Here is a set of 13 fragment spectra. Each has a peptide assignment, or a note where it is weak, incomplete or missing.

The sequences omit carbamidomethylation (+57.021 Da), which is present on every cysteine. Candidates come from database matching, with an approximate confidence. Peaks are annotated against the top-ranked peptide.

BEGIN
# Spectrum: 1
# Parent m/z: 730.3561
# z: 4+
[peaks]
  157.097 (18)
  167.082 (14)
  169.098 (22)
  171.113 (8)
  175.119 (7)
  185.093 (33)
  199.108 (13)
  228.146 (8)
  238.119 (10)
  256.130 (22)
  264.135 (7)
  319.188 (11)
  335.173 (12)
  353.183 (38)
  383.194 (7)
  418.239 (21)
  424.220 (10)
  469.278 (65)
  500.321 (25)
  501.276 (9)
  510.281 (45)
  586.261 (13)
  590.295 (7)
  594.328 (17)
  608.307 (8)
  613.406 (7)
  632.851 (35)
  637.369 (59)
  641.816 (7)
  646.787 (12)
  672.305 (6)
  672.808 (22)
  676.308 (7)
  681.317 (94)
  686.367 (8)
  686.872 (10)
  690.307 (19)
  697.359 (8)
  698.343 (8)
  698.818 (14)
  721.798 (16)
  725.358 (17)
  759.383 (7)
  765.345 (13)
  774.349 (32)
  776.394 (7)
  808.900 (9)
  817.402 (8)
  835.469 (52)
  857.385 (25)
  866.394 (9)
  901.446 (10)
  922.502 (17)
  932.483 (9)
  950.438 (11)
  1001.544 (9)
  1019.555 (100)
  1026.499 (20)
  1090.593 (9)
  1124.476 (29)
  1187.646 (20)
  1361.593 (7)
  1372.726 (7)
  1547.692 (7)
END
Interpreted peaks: no ion series assigned
Rank 1: not identified
Precursor neutral mass: 2917.395 Da

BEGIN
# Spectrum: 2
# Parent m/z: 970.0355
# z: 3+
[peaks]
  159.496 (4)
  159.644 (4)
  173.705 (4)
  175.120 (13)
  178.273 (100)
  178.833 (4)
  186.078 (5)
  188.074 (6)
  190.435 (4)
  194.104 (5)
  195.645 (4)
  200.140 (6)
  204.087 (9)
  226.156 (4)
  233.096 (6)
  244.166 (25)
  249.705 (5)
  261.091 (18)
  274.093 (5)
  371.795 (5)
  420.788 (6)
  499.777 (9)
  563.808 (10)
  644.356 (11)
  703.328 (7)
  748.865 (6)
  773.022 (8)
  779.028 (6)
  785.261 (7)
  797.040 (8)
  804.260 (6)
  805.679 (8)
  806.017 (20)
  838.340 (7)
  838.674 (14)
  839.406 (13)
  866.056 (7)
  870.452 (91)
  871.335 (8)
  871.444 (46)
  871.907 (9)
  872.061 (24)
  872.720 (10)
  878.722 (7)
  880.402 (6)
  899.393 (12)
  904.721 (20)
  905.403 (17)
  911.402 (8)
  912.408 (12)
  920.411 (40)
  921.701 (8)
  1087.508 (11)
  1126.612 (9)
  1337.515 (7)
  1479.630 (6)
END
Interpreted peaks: no ion series assigned
Rank 1: unassigned
Precursor neutral mass: 2907.085 Da

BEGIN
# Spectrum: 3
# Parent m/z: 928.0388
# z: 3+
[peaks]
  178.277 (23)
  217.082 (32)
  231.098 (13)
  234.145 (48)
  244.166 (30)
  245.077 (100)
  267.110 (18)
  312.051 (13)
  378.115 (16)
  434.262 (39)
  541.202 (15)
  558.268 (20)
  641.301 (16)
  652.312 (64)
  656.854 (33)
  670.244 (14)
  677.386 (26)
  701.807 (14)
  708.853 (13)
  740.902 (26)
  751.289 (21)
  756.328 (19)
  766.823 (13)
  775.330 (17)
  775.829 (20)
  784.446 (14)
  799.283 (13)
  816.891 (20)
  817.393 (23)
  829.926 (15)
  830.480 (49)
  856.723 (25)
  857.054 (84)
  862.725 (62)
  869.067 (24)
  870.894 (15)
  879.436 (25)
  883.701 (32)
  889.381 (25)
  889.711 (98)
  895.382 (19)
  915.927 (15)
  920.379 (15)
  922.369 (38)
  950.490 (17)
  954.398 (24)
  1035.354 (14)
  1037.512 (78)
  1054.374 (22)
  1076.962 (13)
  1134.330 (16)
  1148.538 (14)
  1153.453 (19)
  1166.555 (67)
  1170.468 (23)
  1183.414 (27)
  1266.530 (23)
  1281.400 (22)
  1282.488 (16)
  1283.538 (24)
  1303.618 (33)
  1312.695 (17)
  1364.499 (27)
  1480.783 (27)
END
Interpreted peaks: y2+ (234.145), y4+ (434.262), y6+ (677.386), y8+ (879.436), y9+ (950.490), y10+ (1037.512), y11+ (1166.555), y12+ (1303.618), y12++ (652.312), y13++ (708.853), y15++ (816.891), b5+ (558.268), y11-H2O+ (1148.538), y17-H3PO4++ (915.927), b6-H3PO4+ (641.301), b7-H3PO4+ (756.328), precursor-H3PO4+++ (895.382), precursor-NH3+++ (922.369), y15++ 13C (817.393)
Rank 1: QRGSET[Phospho]DT[Phospho]DSEIHESASDKDSLSK [tentative]; alternatively QRGS[Phospho]ETDT[Phospho]DSEIHESASDKDSLSK [speculative]; alternatively QRGSET[Phospho]DTDS[Phospho]EIHESASDKDSLSK [speculative]; alternatively QRGS[Phospho]ETDTDS[Phospho]EIHESASDKDSLSK [speculative]
Precursor neutral mass: 2781.095 Da

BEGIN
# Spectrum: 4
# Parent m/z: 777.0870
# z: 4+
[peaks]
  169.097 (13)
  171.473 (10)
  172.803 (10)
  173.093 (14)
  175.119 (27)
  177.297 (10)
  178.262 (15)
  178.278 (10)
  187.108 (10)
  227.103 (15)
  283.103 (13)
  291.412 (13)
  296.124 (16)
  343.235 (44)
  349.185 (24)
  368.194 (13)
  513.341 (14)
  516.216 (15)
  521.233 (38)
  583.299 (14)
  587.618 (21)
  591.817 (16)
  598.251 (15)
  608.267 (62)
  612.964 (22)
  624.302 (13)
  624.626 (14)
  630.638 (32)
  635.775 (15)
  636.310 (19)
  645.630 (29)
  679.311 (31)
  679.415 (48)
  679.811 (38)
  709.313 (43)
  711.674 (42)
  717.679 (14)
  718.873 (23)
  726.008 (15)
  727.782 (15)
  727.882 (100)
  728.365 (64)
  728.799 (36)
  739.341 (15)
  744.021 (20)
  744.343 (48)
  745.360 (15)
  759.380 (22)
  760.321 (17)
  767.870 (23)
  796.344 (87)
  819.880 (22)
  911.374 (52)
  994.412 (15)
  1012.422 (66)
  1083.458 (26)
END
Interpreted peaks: no ion series assigned
Rank 1: not identified
Precursor neutral mass: 3104.319 Da

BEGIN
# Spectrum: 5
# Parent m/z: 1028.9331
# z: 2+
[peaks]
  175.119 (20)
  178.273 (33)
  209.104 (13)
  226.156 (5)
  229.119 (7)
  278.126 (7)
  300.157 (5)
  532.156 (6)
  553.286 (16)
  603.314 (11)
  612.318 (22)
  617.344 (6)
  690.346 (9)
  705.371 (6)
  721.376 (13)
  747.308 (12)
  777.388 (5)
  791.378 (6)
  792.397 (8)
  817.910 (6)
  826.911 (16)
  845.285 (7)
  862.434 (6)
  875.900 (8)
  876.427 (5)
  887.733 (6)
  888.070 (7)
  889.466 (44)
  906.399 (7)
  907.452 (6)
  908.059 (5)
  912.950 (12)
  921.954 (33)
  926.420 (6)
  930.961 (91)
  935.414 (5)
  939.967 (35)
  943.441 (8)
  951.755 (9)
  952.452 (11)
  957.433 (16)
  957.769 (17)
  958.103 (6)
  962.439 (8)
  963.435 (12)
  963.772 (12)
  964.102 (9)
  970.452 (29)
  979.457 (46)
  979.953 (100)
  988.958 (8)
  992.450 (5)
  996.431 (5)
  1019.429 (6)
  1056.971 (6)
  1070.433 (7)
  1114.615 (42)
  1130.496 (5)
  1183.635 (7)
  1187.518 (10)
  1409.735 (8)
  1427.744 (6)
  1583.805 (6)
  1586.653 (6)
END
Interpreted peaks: y1+ (175.119), y5+ (553.286), y7+ (721.376), y9+ (889.466), y11+ (1114.615), b2+ (209.104), y12-H3PO4+ (1183.635), y14-H3PO4+ (1409.735), y14-H3PO4++ (705.371), y16-H3PO4+ (1583.805), y17-H3PO4++ (875.900), b3-H3PO4+ (278.126), b5-H2O+ (532.156), b8-H3PO4+ (845.285), b10-H3PO4+ (1070.433), precursor-H3PO4++ (979.953)
Rank 1: HAS[Phospho]SSPES[Phospho]PKPAPAPGSHR [fair]; alternatively HASSS[Phospho]PES[Phospho]PKPAPAPGSHR [speculative]; alternatively HAS[Phospho]SS[Phospho]PESPKPAPAPGSHR [speculative]; alternatively HASS[Phospho]SPES[Phospho]PKPAPAPGSHR [speculative]
Precursor neutral mass: 2055.852 Da

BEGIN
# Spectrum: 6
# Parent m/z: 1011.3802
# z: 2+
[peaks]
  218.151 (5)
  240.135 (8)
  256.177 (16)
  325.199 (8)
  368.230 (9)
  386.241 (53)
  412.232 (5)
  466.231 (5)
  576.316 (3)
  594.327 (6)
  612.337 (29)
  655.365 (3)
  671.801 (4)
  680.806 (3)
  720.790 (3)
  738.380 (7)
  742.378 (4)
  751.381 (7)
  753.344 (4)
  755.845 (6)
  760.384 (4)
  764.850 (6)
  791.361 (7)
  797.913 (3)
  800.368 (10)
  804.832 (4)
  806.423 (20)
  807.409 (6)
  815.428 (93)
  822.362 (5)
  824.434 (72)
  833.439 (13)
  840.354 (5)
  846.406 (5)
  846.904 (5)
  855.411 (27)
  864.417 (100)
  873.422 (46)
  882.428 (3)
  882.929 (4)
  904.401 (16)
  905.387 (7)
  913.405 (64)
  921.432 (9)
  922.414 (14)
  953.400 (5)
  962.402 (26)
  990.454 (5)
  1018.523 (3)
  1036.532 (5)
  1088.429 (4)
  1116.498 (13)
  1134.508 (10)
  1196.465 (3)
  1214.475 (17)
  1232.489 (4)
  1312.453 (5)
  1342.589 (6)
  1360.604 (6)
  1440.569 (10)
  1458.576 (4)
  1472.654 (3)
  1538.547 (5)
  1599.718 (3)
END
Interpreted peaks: y2+ (218.151), y4+ (386.241), y6+ (612.337), b2+ (256.177), b6+ (753.344), y4-H2O+ (368.230), y6-H2O+ (594.327), y8-H3PO4+ (738.380), y9-H3PO4+ (905.387), b3-H3PO4+ (325.199), b4-H3PO4+ (412.232), b6-H3PO4+ (655.365), b7-H3PO4+ (822.362), b8-H3PO4+ (921.432), b9-H3PO4+ (1088.429), b11-H3PO4+ (1312.453), b13-H3PO4+ (1538.547), precursor-H3PO4++ (962.402), int(PAA) (240.135), int(PEPAA) (466.231)
Rank 1: RVS[Phospho]SSRS[Phospho]VS[Phospho]GS[Phospho]PEPAAK [tentative]; alternatively RVSS[Phospho]SRS[Phospho]VS[Phospho]GS[Phospho]PEPAAK [speculative]; alternatively RVSSS[Phospho]RS[Phospho]VS[Phospho]GS[Phospho]PEPAAK [speculative]
Precursor neutral mass: 2020.746 Da

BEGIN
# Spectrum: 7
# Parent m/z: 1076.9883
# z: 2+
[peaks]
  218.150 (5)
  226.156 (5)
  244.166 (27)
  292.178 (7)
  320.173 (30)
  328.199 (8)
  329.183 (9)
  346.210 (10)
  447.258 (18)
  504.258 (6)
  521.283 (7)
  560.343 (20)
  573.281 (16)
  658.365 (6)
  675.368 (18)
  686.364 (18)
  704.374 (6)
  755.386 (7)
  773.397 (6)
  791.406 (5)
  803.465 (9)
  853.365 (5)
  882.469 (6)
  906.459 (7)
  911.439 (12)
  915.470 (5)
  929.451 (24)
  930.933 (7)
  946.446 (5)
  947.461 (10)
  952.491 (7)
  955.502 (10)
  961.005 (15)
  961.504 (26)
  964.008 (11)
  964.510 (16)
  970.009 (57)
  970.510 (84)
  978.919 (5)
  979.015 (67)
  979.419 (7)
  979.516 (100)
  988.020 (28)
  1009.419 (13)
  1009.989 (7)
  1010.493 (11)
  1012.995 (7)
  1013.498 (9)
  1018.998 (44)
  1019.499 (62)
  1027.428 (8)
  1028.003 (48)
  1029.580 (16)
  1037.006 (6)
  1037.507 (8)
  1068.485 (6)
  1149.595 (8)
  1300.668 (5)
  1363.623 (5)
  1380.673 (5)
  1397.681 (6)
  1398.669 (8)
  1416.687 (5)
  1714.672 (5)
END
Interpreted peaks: y2+ (218.150), y3+ (346.210), y4+ (447.258), y5+ (560.343), y6+ (675.368), y7+ (803.465), b2+ (320.173), b4+ (504.258), b6+ (704.374), b7+ (791.406), y3-H2O+ (328.199), y3-NH3+ (329.183), b5-H2O+ (573.281), b6-H2O+ (686.364), b7-H2O+ (773.397), b9-H3PO4+ (1027.428), a2+ (292.178), precursor-H3PO4++ (1028.003), precursor-NH3++ (1068.485)
Rank 1: RYPSSISS[Phospho]S[Phospho]PQKDLTQAK [tentative]; alternatively RYPSSIS[Phospho]SS[Phospho]PQKDLTQAK [speculative]; alternatively RYPSSIS[Phospho]S[Phospho]SPQKDLTQAK [speculative]; alternatively RYPSS[Phospho]ISSS[Phospho]PQKDLTQAK [speculative]
Precursor neutral mass: 2151.962 Da

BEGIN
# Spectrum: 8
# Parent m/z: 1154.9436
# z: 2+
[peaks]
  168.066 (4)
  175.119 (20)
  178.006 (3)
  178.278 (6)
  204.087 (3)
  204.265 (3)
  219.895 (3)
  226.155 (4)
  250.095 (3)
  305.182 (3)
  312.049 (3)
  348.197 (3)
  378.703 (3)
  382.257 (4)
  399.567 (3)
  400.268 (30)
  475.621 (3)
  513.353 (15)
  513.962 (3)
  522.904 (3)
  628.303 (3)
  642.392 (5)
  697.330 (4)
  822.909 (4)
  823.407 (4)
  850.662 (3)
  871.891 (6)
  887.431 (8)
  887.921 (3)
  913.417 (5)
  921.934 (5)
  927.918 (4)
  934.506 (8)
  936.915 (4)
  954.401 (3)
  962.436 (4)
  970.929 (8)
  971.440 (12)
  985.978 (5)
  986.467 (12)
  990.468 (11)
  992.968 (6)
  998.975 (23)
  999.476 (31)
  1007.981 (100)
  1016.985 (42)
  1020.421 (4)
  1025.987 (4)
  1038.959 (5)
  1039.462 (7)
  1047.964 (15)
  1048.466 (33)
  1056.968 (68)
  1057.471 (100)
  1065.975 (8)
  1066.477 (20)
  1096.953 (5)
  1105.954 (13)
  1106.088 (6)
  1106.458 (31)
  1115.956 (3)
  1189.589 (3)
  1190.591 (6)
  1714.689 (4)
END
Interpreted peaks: no ion series assigned
Rank 1: none found
Precursor neutral mass: 2307.873 Da

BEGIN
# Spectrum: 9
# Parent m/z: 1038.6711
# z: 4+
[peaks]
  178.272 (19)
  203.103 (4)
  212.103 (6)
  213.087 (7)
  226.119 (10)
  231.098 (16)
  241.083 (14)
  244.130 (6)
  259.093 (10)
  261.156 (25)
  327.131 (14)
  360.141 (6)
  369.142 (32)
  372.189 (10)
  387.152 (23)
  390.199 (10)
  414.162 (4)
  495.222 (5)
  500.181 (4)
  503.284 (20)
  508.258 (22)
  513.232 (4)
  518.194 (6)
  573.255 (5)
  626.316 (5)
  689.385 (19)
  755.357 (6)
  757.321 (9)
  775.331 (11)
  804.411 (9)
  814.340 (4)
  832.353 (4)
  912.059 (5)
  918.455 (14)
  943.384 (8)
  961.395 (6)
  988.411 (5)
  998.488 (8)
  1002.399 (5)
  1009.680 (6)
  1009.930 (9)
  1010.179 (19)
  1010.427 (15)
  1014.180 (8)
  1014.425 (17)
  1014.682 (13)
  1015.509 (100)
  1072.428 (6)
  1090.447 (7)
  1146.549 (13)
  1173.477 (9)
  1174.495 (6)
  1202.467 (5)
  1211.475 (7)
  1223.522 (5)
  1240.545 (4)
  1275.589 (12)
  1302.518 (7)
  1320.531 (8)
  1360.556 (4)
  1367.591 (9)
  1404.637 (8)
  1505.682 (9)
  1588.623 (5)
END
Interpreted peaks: y2+ (261.156), y3+ (390.199), y4+ (503.284), y6+ (689.385), y7+ (804.411), y8+ (918.455), y9+ (1015.509), y9++ (508.258), y10+ (1146.549), y11+ (1275.589), y12+ (1404.637), y13+ (1505.682), b2+ (259.093), b3+ (387.152), b4+ (518.194), b6+ (775.331), b7+ (832.353), b8+ (961.395), b9+ (1090.447), b11+ (1320.531), y2-NH3+ (244.130), y3-H2O+ (372.189), y9-NH3+ (998.488), y24-H3PO4++ (1367.591), b2-H2O+ (241.083), b3-H2O+ (369.142), b4-H2O+ (500.181), b6-H2O+ (757.321), b7-H2O+ (814.340), b8-H2O+ (943.384), b9-H2O+ (1072.428), b10-H2O+ (1173.477), b11-H2O+ (1302.518), a2+ (231.098), precursor-H3PO4++++ (1014.180), int(PN) (212.103), int(PND) (327.131), int(EET) (360.141), int(PNDS) (414.162), int(PNDSV) (513.232), int(PNDSVL) (626.316), precursor-H3PO4++++ 13C (1014.425), precursor-H3PO4++++ 13C2 (1014.682), b10-H2O+ 13C (1174.495)
Rank 1: EEQMKEGEETEGS[Phospho]EEDDKENDKTEEMPNDSVLENK [good]
Precursor mass error: +0.9 ppm; Precursor neutral mass: 4150.655 Da

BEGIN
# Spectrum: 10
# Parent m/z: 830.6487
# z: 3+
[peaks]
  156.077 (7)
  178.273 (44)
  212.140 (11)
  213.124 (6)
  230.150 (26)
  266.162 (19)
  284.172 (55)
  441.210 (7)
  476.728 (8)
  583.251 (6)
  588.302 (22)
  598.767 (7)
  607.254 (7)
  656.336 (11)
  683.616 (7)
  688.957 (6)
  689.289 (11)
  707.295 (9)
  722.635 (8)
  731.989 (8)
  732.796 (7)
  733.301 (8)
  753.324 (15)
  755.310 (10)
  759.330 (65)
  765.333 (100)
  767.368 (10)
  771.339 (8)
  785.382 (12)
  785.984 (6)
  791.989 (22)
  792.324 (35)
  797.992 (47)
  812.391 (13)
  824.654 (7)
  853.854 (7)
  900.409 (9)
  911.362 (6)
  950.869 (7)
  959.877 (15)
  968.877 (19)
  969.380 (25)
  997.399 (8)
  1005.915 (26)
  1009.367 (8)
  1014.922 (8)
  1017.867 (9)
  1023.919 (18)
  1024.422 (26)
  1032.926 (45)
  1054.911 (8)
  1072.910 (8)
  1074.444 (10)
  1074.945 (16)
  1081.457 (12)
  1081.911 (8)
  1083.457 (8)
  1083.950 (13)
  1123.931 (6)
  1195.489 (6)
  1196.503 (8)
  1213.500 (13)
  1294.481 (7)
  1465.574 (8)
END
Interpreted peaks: y2+ (284.172), y5+ (656.336), y6+ (785.382), y7+ (900.409), b2+ (230.150), b5+ (588.302), b7+ (812.391), y2-H2O+ (266.162), y6-H2O+ (767.368), y10-H3PO4+ (1213.500), y10-H3PO4++ (607.254), y12-H3PO4++ (707.295), y17-H3PO4++ (1017.867), y18-H3PO4++ (1081.911), b2-H2O+ (212.140), b2-NH3+ (213.124), b8-H3PO4++ (441.210), b9-H3PO4++ (476.728), b11-H3PO4++ (598.767), b17-H3PO4++ (997.399), b18-H3PO4++ (1054.911), precursor-H3PO4+++ (797.992), precursor-H2O+++ (824.654)
Rank 1: TKKDDSHS[Phospho]AEDS[Phospho]EDEKEDHK [good]; alternatively TKKDDS[Phospho]HSAEDS[Phospho]EDEKEDHK [speculative]
Precursor mass error: -1.0 ppm; Precursor neutral mass: 2488.924 Da

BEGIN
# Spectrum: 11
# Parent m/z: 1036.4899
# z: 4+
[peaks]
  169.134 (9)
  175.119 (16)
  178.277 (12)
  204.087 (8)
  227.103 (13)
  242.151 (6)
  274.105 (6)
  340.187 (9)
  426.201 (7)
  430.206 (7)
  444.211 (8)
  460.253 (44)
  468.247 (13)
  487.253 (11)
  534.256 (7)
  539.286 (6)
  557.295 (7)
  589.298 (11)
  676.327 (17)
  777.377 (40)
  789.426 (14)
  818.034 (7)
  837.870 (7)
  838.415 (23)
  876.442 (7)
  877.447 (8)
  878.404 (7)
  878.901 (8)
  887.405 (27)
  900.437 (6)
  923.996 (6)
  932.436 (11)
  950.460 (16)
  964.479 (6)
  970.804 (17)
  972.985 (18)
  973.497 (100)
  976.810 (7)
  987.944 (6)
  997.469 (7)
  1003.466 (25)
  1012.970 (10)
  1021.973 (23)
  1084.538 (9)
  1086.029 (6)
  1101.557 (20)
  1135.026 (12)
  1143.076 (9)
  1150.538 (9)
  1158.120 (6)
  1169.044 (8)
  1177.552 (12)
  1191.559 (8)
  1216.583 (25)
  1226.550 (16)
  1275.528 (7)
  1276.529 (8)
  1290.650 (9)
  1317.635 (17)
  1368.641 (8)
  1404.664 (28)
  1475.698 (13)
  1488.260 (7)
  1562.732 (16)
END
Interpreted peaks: y1+ (175.119), y4+ (460.253), y5+ (589.298), y6+ (676.327), y7+ (777.377), y8+ (876.442), y9+ (973.497), y9++ (487.253), y10+ (1101.557), y11+ (1216.583), y12+ (1317.635), y13+ (1404.664), y14+ (1475.698), y15+ (1562.732), b4+ (430.206), b9++ (534.256), b14++ (837.870), b15++ (887.405), b18++ (1021.973), b20++ (1135.026), b21++ (1191.559), y10-NH3+ (1084.538), b10-H3PO4+ (1150.538), b15-H3PO4++ (838.415), b15-H2O++ (878.404), b18-H3PO4++ (972.985), b18-H2O++ (1012.970), b20-H3PO4++ (1086.029), int(PE) (227.103), int(LQ) (242.151), int(PEL) (340.187), int(PELQ) (468.247), int(PELQA) (539.286), b15-H2O++ 13C (878.901)
Rank 1: GRTDRSS[Phospho]VKT[Phospho]PETVVPTAPELQASASTDQPVTSEPTSR [tentative]; alternatively GRTDRS[Phospho]SVKT[Phospho]PETVVPTAPELQASASTDQPVTSEPTSR [tentative]; alternatively GRTDRS[Phospho]S[Phospho]VKTPETVVPTAPELQASASTDQPVTSEPTSR [speculative]
Precursor neutral mass: 4141.930 Da

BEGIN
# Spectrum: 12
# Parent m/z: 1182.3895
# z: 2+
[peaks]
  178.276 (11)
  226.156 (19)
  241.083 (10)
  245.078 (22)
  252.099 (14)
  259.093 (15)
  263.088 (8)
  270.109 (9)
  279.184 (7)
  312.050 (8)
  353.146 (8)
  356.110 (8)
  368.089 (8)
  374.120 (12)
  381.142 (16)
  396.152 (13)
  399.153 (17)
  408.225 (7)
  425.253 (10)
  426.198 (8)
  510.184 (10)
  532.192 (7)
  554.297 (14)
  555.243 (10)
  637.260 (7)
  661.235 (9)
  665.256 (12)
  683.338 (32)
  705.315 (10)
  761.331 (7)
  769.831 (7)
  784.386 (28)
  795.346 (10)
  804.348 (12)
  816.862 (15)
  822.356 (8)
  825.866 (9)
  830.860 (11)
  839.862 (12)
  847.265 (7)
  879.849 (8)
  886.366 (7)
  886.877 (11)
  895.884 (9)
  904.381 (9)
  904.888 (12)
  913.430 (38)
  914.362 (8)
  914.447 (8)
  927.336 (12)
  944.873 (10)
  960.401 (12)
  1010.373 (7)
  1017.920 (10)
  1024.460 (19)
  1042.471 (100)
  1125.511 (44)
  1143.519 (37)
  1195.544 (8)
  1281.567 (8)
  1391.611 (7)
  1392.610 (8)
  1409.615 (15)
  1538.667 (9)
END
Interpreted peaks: y2+ (263.088), b2+ (226.156), b4+ (425.253), b5+ (554.297), b6+ (683.338), b7+ (784.386), b8+ (913.430), b9+ (1042.471), b10+ (1143.519), y2-H2O+ (245.078), y3-H2O+ (374.120), y5-H3PO4+ (532.192), y6-H3PO4+ (661.235), b3-H2O+ (279.184), b4-NH3+ (408.225), b9-H2O+ (1024.460), b10-H2O+ (1125.511), int(EE-H2O) (241.083), int(EE) (259.093), int(ES[Phospho]A) (368.089), int(PAQE) (426.198), int(PAQEE) (555.243), b8+ 13C (914.447)
Rank 1: KPAQEETEETS[Phospho]S[Phospho]QES[Phospho]AEED [good]; alternatively KPAQEETEET[Phospho]SS[Phospho]QES[Phospho]AEED [speculative]
Precursor mass error: -0.3 ppm; Precursor neutral mass: 2362.764 Da

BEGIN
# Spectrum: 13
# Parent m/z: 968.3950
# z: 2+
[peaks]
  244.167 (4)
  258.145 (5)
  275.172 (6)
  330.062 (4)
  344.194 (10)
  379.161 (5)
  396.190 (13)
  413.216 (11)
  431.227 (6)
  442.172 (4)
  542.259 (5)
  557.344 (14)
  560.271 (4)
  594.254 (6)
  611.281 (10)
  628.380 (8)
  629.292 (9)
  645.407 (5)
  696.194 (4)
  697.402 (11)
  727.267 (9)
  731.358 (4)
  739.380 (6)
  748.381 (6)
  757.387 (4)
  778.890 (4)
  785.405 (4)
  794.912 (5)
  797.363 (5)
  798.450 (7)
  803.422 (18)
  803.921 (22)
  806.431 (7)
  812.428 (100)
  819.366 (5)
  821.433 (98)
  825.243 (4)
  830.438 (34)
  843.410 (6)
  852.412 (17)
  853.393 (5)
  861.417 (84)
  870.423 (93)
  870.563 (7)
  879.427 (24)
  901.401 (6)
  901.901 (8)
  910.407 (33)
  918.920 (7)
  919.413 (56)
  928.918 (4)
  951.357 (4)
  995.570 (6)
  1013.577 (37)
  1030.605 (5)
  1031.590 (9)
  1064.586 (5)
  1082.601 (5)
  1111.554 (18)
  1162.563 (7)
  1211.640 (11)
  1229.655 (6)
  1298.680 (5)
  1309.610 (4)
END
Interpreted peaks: y2+ (275.172), y3+ (442.172), y6+ (825.243), b5+ (557.344), b6+ (628.380), b10+ (1111.554), y2-NH3+ (258.145), y3-H3PO4+ (344.194), y4-H3PO4+ (431.227), y5-H3PO4+ (560.271), y6-H3PO4+ (727.267), b7-H3PO4+ (697.402), b8-H3PO4+ (798.450), b10-H3PO4+ (1013.577), b12-H3PO4+ (1309.610), precursor-H3PO4++ (919.413)
Rank 1: LSSLRAS[Phospho]TSKS[Phospho]ESS[Phospho]QK [tentative]; alternatively LSSLRAST[Phospho]SKS[Phospho]ESS[Phospho]QK [speculative]; alternatively LSSLRASTS[Phospho]KS[Phospho]ESS[Phospho]QK [speculative]; alternatively LSSLRAS[Phospho]TSKSES[Phospho]S[Phospho]QK [speculative]
Precursor neutral mass: 1934.775 Da

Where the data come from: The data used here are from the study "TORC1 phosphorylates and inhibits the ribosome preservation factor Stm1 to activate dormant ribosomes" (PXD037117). The study covers Saccharomyces cerevisiae and Homo sapiens. What were the spectra measured on? Orbitrap Fusion Lumos.